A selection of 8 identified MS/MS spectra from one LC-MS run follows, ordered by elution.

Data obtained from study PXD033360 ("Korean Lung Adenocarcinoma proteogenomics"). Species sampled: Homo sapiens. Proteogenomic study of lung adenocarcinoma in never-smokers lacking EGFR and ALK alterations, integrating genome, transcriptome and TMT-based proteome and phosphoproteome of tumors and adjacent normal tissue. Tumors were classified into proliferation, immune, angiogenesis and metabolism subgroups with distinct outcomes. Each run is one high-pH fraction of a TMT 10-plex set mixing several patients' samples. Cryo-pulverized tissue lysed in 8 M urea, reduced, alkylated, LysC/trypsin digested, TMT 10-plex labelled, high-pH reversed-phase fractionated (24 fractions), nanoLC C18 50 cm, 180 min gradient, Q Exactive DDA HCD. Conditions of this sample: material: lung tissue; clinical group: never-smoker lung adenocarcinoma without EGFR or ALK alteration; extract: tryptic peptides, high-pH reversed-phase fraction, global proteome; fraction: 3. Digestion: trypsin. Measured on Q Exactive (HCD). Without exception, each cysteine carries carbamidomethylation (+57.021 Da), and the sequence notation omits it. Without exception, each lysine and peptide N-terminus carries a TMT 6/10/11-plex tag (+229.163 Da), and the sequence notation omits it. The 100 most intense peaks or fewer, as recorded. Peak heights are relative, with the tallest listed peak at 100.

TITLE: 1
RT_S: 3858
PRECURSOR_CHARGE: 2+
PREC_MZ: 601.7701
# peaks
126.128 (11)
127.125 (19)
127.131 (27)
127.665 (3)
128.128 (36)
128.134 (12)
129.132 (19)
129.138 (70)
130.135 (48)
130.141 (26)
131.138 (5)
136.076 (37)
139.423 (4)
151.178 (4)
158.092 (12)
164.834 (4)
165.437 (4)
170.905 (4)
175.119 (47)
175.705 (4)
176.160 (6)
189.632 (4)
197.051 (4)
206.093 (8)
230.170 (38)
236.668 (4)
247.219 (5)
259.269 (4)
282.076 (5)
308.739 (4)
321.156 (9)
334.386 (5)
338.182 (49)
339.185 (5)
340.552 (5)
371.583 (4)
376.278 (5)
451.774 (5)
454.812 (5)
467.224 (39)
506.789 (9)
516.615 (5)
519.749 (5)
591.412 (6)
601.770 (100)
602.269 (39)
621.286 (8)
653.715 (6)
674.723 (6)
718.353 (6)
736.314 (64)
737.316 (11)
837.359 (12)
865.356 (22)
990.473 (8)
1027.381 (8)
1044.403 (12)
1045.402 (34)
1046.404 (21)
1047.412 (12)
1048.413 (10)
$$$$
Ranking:
1. SCSGDEYR (high)
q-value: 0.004
Termini: one end was not made by the enzyme
What each peak is: 175.119 is y1+, 338.182 is y2+, 467.224 is y3+, 621.286 is b4+, 736.314 is b5+, 865.356 is b6+, 158.092 is y1-NH3+, 321.156 is y2-NH3+, 837.359 is a6+, 601.770 is prec++, 136.076 is immonium Y, 230.170 is intact tag, 126.128 is reporter, 127.125 is reporter, 127.131 is reporter, 128.128 is reporter, 128.134 is reporter, 129.132 is reporter, 129.138 is reporter, 130.135 is reporter, 130.141 is reporter, 131.138 is reporter, 339.185 is y2+ isotope, 602.269 is prec++ isotope, 737.316 is b5+ isotope

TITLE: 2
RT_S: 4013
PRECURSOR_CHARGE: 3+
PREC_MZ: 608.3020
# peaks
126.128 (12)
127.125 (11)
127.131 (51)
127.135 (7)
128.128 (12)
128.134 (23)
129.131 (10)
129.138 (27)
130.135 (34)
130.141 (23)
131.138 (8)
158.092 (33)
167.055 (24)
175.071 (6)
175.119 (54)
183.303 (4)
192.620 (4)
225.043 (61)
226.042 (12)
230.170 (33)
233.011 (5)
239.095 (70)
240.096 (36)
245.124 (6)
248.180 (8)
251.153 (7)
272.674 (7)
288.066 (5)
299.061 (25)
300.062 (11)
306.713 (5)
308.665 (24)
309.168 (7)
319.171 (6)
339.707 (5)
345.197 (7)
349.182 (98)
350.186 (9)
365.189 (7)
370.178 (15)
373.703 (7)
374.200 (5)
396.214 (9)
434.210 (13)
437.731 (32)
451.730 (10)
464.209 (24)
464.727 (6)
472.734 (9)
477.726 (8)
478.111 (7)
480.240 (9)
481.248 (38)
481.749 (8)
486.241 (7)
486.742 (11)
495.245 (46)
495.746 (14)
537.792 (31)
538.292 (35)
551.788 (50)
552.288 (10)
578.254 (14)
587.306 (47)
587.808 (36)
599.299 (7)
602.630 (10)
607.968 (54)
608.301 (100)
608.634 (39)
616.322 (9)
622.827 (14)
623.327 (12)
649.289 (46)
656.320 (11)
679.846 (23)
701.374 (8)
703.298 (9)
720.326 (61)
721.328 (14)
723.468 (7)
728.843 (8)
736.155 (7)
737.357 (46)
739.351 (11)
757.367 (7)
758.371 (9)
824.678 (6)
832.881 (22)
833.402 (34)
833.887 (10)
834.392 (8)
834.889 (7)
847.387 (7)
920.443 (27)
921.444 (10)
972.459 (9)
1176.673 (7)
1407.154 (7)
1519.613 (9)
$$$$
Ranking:
1. DRDGTQSLAANDSSR as its M+1 isotope (very high)
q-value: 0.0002
What each peak is: 175.119 is y1+, 349.182 is y3+, 464.209 is y4+, 578.254 is y5+, 649.289 is y6+, 720.326 is y7+, 920.443 is y9+, 739.351 is y14++, 345.197 is b1+, 251.153 is b2++, 616.322 is b3+, 308.665 is b3++, 451.730 is b6++, 495.245 is b7++, 551.788 is b8++, 587.306 is b9++, 622.827 is b10++, 679.846 is b11++, 737.357 is b12++, 158.092 is y1-NH3+, 245.124 is y2-NH3+, 703.298 is y7-NH3+, 599.299 is b3-NH3+, 656.320 is b4-NH3+, 757.367 is b5-NH3+, 972.459 is b7-NH3+, 486.241 is b7-H2O++, 728.843 is b12-NH3++, 607.968 is prec+++, 175.071 is internal SS, 230.170 is intact tag, 126.128 is reporter, 127.125 is reporter, 127.131 is reporter, 127.135 is reporter, 128.128 is reporter, 128.134 is reporter, 129.131 is reporter, 129.138 is reporter, 130.135 is reporter, 130.141 is reporter, 131.138 is reporter, 309.168 is b3++ isotope, 350.186 is y3+ isotope, 486.742 is b7-H2O++ isotope, 495.746 is b7++ isotope, 552.288 is b8++ isotope, 587.808 is b9++ isotope, 608.301 is prec+++ isotope, 608.634 is prec+++ 2nd isotope, 623.327 is b10++ isotope, 721.328 is y7+ isotope, 758.371 is b5-NH3+ isotope, 921.444 is y9+ isotope

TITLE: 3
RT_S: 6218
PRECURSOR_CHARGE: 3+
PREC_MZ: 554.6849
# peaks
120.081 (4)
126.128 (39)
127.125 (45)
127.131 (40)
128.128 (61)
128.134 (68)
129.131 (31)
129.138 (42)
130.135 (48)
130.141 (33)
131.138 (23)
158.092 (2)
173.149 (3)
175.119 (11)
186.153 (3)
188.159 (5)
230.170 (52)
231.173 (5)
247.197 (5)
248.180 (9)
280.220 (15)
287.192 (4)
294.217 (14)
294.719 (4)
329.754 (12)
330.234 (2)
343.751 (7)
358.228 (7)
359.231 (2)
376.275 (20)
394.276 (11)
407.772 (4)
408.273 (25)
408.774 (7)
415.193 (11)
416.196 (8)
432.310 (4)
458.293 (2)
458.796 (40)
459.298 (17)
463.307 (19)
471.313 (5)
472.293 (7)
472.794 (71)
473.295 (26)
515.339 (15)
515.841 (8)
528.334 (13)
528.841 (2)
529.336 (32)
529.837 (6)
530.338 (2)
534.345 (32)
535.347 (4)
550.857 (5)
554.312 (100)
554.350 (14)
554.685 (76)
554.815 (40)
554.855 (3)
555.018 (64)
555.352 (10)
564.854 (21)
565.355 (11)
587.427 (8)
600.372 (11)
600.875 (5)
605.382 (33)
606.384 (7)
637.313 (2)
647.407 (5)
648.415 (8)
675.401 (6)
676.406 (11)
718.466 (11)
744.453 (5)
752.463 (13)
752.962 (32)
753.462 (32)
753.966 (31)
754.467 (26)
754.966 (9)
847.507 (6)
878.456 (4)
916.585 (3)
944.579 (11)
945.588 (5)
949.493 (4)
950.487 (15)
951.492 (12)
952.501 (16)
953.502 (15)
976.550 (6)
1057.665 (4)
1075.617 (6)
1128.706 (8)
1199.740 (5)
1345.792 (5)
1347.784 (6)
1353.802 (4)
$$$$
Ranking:
1. KVEEIAASK (very high)
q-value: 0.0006
Termini: one end was not made by the enzyme
What each peak is: 376.275 is y1+, 463.307 is y2+, 534.345 is y3+, 605.382 is y4+, 718.466 is y5+, 847.507 is y6+, 976.550 is y7+, 1075.617 is y8+, 587.427 is b1+, 294.217 is b1++, 343.751 is b2++, 408.273 is b3++, 944.579 is b4+, 472.794 is b4++, 1057.665 is b5+, 529.336 is b5++, 1128.706 is b6+, 564.854 is b6++, 1199.740 is b7+, 600.372 is b7++, 916.585 is a4+, 554.685 is prec+++, 230.170 is intact tag, 126.128 is reporter, 127.125 is reporter, 127.131 is reporter, 128.128 is reporter, 128.134 is reporter, 129.131 is reporter, 129.138 is reporter, 130.135 is reporter, 130.141 is reporter, 131.138 is reporter, 231.173 is intact tag isotope, 294.719 is b1++ isotope, 408.774 is b3++ isotope, 473.295 is b4++ isotope, 529.837 is b5++ isotope, 530.338 is b5++ 2nd isotope, 535.347 is y3+ isotope, 555.018 is prec+++ isotope, 555.352 is prec+++ 2nd isotope, 565.355 is b6++ isotope, 600.875 is b7++ isotope, 606.384 is y4+ isotope, 945.588 is b4+ isotope

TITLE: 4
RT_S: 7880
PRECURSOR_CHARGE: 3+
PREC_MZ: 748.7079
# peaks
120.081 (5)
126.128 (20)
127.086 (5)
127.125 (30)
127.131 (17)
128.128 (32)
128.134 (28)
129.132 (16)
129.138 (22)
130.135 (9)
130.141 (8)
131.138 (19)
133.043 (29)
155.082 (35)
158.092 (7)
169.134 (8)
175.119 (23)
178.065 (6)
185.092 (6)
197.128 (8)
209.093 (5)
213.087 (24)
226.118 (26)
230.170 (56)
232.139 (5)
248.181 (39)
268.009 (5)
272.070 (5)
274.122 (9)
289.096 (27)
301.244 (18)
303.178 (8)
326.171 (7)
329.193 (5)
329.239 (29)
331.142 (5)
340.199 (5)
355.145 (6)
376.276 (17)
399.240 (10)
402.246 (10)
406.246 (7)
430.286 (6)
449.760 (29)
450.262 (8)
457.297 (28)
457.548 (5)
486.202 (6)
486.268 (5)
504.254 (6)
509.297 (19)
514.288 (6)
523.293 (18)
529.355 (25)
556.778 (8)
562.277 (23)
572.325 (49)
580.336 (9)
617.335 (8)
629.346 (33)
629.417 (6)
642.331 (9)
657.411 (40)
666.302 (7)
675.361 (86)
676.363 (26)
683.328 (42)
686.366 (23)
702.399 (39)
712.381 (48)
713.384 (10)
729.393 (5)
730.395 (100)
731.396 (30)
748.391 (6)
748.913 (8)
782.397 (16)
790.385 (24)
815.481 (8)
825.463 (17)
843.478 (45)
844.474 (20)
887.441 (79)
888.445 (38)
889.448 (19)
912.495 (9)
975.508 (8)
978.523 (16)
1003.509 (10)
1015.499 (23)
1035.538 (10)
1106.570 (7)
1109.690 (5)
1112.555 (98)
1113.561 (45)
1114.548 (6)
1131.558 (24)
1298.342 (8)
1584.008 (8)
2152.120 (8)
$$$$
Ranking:
1. VQDGTLCQPGAPDICVAGR as its M+1 isotope (very high)
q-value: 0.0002
What each peak is: 175.119 is y1+, 232.139 is y2+, 303.178 is y3+, 402.246 is y4+, 562.277 is y5+, 675.361 is y6+, 790.385 is y7+, 887.441 is y8+, 1015.499 is y10+, 1112.555 is y11+, 556.778 is y11++, 329.239 is b1+, 457.297 is b2+, 572.325 is b3+, 629.346 is b4+, 730.395 is b5+, 843.478 is b6+, 1003.509 is b7+, 1131.558 is b8+, 158.092 is y1-NH3+, 712.381 is b5-H2O+, 825.463 is b6-H2O+, 1114.548 is b8-NH3+, 301.244 is a1+, 702.399 is a5+, 815.481 is a6+, 975.508 is a7+, 127.086 is internal PG-CO, 155.082 is internal PG, 185.092 is internal PD-CO, 213.087 is internal PD, 226.118 is internal QP, 274.122 is internal LC, 289.096 is internal CQ, 326.171 is internal PDI, 331.142 is internal CVA, 486.202 is internal PDIC, 133.043 is immonium C(cam), 230.170 is intact tag, 126.128 is reporter, 127.125 is reporter, 127.131 is reporter, 128.128 is reporter, 128.134 is reporter, 129.132 is reporter, 129.138 is reporter, 130.135 is reporter, 130.141 is reporter, 131.138 is reporter, 676.363 is y6+ isotope, 713.384 is b5-H2O+ isotope, 731.396 is b5+ isotope, 844.474 is b6+ isotope, 888.445 is y8+ isotope, 889.448 is y8+ 2nd isotope, 1113.561 is y11+ isotope

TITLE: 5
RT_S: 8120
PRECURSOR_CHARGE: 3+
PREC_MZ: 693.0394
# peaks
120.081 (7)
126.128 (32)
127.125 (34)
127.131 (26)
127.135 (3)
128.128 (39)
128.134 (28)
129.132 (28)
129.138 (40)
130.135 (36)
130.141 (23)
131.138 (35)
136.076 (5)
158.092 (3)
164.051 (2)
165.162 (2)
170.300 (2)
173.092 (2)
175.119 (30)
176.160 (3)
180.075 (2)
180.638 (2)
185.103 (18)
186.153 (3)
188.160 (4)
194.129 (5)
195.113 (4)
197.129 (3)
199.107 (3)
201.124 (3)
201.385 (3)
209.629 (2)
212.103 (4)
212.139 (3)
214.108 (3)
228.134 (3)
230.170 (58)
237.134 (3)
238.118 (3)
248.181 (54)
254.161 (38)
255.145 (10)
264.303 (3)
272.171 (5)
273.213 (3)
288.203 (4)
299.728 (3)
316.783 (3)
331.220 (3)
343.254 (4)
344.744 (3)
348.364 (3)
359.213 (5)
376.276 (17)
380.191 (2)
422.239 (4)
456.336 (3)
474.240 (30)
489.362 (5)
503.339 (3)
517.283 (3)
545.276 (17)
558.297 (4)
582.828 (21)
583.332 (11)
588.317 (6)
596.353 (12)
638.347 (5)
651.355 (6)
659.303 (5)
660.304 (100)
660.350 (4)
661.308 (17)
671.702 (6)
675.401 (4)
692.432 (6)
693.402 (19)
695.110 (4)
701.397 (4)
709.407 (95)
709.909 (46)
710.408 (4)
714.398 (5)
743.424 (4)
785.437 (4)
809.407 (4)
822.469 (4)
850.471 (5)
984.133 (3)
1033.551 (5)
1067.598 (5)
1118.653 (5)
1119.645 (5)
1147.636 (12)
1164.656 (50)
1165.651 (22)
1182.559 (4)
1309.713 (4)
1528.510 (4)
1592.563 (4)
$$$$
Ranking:
1. EN[+0.9840]ADPRPPVQFPNLPR (very high)
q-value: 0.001
What each peak is: 175.119 is y1+, 272.171 is y2+, 596.353 is y5+, 743.424 is y6+, 1067.598 is y9+, 1164.656 is y10+, 582.828 is y10++, 709.407 is y12++, 359.213 is b1+, 474.240 is b2+, 545.276 is b3+, 660.304 is b4+, 158.092 is y1-NH3+, 254.161 is y2-H2O+, 255.145 is y2-NH3+, 1147.636 is y10-NH3+, 331.220 is a1+, 517.283 is a3+, 195.113 is internal PP, 197.129 is internal PV, 212.103 is internal PN, 228.134 is internal VQ, 422.239 is internal PPVQ, 120.081 is immonium F, 230.170 is intact tag, 126.128 is reporter, 127.125 is reporter, 127.131 is reporter, 127.135 is reporter, 128.128 is reporter, 128.134 is reporter, 129.132 is reporter, 129.138 is reporter, 130.135 is reporter, 130.141 is reporter, 131.138 is reporter, 583.332 is y10++ isotope, 661.308 is b4+ isotope, 709.909 is y12++ isotope, 710.408 is y12++ 2nd isotope, 1165.651 is y10+ isotope

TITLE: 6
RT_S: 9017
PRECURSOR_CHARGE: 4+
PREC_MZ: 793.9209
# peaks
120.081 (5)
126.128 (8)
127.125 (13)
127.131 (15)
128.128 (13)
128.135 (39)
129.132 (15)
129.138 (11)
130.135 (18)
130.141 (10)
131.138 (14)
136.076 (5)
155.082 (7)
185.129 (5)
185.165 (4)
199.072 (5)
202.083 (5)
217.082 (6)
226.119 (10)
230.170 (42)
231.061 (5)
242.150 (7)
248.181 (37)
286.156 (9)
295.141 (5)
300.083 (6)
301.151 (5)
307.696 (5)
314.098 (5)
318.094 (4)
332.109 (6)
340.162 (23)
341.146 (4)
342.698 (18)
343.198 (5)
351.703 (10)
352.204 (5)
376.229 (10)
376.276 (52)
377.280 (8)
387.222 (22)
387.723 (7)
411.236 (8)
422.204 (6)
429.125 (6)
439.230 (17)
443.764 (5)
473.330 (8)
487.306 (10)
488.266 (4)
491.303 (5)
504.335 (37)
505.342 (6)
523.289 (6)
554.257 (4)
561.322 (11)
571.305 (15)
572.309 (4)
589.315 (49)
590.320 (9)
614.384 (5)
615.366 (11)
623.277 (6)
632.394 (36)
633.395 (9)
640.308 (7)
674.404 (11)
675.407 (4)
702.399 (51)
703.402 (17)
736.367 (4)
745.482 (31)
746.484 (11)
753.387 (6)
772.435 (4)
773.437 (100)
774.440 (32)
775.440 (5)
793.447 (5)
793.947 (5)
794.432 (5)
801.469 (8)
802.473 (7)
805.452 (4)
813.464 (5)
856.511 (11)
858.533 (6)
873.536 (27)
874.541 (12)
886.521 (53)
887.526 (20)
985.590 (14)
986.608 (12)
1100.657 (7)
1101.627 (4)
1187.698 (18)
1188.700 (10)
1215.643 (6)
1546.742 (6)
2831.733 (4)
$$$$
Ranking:
1. SNGTIALVDDSEDPGANVSNIQLQQK as its M+1 isotope (very high)
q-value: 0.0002
What each peak is: 376.276 is y1+, 504.335 is y2+, 632.394 is y3+, 745.482 is y4+, 873.536 is y5+, 1100.657 is y7+, 1187.698 is y8+, 813.464 is y13++, 488.266 is b3+, 589.315 is b4+, 702.399 is b5+, 773.437 is b6+, 886.521 is b7+, 985.590 is b8+, 1215.643 is b10+, 1546.742 is b13+, 487.306 is y2-NH3+, 614.384 is y3-H2O+, 615.366 is y3-NH3+, 856.511 is y5-NH3+, 571.305 is b4-H2O+, 561.322 is a4+, 674.404 is a5+, 155.082 is internal PG, 185.129 is internal IA, 199.072 is internal SE-H2O, 202.083 is internal SN, 217.082 is internal SE, 226.119 is internal PGA, 231.061 is internal DD, 242.150 is internal IQ, 300.083 is internal DDS-H2O, 301.151 is internal NVS, 314.098 is internal DSE-H2O, 318.094 is internal DDS, 332.109 is internal DSE, 340.162 is internal PGAN, 341.146 is internal DPGA, 343.198 is internal GTIA, 439.230 is internal PGANV, 230.170 is intact tag, 126.128 is reporter, 127.125 is reporter, 127.131 is reporter, 128.128 is reporter, 128.135 is reporter, 129.132 is reporter, 129.138 is reporter, 130.135 is reporter, 130.141 is reporter, 131.138 is reporter, 377.280 is y1+ isotope, 505.342 is y2+ isotope, 572.309 is b4-H2O+ isotope, 590.320 is b4+ isotope, 633.395 is y3+ isotope, 675.407 is a5+ isotope, 703.402 is b5+ isotope, 746.484 is y4+ isotope, 774.440 is b6+ isotope, 775.440 is b6+ 2nd isotope, 874.541 is y5+ isotope, 887.526 is b7+ isotope, 1188.700 is y8+ isotope

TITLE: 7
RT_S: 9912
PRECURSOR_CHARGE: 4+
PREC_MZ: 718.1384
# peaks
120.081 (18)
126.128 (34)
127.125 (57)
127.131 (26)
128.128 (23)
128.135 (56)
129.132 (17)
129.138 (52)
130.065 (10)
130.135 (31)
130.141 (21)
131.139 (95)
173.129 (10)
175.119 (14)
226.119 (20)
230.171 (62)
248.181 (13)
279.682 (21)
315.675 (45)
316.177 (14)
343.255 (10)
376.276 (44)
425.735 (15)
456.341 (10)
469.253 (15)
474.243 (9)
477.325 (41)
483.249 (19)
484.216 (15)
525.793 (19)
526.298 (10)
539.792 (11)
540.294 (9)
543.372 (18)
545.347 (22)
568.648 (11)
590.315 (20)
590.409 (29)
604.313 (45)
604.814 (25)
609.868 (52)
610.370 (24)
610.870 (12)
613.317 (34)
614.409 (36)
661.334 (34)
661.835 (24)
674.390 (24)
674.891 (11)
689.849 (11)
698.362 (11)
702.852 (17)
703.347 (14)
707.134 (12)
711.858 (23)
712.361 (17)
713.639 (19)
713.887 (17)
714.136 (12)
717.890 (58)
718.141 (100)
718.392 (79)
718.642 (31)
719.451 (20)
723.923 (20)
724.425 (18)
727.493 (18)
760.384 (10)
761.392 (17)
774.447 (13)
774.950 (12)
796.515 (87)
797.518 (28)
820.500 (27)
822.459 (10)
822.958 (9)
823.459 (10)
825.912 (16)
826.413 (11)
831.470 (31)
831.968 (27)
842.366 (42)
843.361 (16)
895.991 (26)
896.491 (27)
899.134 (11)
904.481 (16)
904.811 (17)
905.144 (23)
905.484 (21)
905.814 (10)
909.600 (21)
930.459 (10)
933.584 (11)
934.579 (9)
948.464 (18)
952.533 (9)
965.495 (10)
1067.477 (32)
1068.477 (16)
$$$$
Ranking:
1. ERDFTSLENTVEERLTELTK as its M+1 isotope (very high)
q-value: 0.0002
What each peak is: 376.276 is y1+, 477.325 is y2+, 590.409 is y3+, 820.500 is y5+, 933.584 is y6+, 545.347 is y7++, 609.868 is y8++, 674.390 is y9++, 723.923 is y10++, 774.447 is y11++, 831.470 is y12++, 895.991 is y13++, 952.533 is y14++, 315.675 is b3++, 965.495 is b6+, 483.249 is b6++, 539.792 is b7++, 604.313 is b8++, 661.334 is b9++, 711.858 is b10++, 761.392 is b11++, 825.912 is b12++, 760.384 is b17+++, 822.459 is y12-H2O++, 613.317 is b3-NH3+, 948.464 is b6-NH3+, 474.243 is b6-H2O++, 702.852 is b10-H2O++, 713.639 is prec-NH3++++, 717.890 is prec++++, 120.081 is immonium F, 230.171 is intact tag, 126.128 is reporter, 127.125 is reporter, 127.131 is reporter, 128.128 is reporter, 128.135 is reporter, 129.132 is reporter, 129.138 is reporter, 130.135 is reporter, 130.141 is reporter, 131.139 is reporter, 316.177 is b3++ isotope, 540.294 is b7++ isotope, 604.814 is b8++ isotope, 610.370 is y8++ isotope, 610.870 is y8++ 2nd isotope, 661.835 is b9++ isotope, 674.891 is y9++ isotope, 712.361 is b10++ isotope, 713.887 is prec-NH3++++ isotope, 714.136 is prec-NH3++++ 2nd isotope, 718.141 is prec++++ isotope, 718.392 is prec++++ 2nd isotope, 718.642 is prec++++ 3rd isotope, 724.425 is y10++ isotope, 774.950 is y11++ isotope, 822.958 is y12-H2O++ isotope, 823.459 is y12-H2O++ 2nd isotope, 826.413 is b12++ isotope, 831.968 is y12++ isotope, 896.491 is y13++ isotope, 934.579 is y6+ isotope

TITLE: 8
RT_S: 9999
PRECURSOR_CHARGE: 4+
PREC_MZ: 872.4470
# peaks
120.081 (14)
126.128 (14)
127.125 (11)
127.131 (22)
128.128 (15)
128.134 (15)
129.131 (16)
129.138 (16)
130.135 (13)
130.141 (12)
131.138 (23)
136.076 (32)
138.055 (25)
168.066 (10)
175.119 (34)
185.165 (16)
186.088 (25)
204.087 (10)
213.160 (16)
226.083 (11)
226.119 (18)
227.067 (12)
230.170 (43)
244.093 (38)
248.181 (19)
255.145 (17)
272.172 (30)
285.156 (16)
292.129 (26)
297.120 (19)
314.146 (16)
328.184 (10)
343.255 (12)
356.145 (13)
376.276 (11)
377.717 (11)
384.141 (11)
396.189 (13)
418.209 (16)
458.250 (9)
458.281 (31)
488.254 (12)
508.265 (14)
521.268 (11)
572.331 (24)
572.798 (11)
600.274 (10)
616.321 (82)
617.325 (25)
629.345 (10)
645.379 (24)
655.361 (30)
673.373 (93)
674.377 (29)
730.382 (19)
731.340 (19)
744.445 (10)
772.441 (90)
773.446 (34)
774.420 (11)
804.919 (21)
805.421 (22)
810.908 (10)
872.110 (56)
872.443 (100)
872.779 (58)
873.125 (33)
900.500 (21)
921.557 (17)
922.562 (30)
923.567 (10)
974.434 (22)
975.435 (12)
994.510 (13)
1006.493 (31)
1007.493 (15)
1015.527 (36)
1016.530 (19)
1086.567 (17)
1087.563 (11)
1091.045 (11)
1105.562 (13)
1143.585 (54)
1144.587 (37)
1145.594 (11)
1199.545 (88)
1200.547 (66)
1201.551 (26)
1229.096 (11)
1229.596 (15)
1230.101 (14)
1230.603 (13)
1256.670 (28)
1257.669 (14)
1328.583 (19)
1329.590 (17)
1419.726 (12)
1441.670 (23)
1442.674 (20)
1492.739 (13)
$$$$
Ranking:
1. LDNTVQDAGLYQGQVLVIEPQNEDGTWPR as its M+2 isotope (very high)
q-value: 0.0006
What each peak is: 175.119 is y1+, 272.172 is y2+, 458.250 is y3+, 616.321 is y5+, 974.434 is y8+, 1199.545 is y10+, 600.274 is y10++, 1328.583 is y11+, 1441.670 is y12+, 343.255 is b1+, 458.281 is b2+, 572.331 is b3+, 673.373 is b4+, 772.441 is b5+, 900.500 is b6+, 1015.527 is b7+, 1086.567 is b8+, 1143.585 is b9+, 1256.670 is b10+, 1419.726 is b11+, 255.145 is y2-NH3+, 655.361 is b4-H2O+, 645.379 is a4+, 744.445 is a5+, 185.165 is internal VL-CO, 186.088 is internal QG, 213.160 is internal VL, 226.119 is internal PQ, 244.093 is internal QD, 285.156 is internal GQV, 292.129 is internal YQ, 314.146 is internal QGQ, 136.076 is immonium Y, 230.170 is intact tag, 126.128 is reporter, 127.125 is reporter, 127.131 is reporter, 128.128 is reporter, 128.134 is reporter, 129.131 is reporter, 129.138 is reporter, 130.135 is reporter, 130.141 is reporter, 131.138 is reporter, 617.325 is y5+ isotope, 674.377 is b4+ isotope, 773.446 is b5+ isotope, 975.435 is y8+ isotope, 1016.530 is b7+ isotope, 1087.563 is b8+ isotope, 1144.587 is b9+ isotope, 1145.594 is b9+ 2nd isotope, 1200.547 is y10+ isotope, 1201.551 is y10+ 2nd isotope, 1257.669 is b10+ isotope, 1329.590 is y11+ isotope, 1442.674 is y12+ isotope